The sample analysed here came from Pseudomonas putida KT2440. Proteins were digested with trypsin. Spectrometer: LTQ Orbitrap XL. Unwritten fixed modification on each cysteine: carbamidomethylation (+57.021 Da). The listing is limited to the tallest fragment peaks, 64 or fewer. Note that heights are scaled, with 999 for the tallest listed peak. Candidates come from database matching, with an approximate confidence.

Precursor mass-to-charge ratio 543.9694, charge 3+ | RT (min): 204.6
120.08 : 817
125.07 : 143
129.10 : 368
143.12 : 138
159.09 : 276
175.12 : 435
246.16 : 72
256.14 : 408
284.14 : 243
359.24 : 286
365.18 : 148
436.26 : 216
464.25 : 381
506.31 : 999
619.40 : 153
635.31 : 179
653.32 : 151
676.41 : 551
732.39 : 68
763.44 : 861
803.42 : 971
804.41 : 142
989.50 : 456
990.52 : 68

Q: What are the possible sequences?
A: QPVGVGDLTSGLFLAR
Chance of being right: 99%

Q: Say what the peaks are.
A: F immonium 120.08, y1 175.12, y2 246.16, y3 359.24, b4-NH3 365.18, b5-NH3 464.25, y4 506.31, b7-H2O 635.31, b7 653.32, y6 676.41, y7 763.44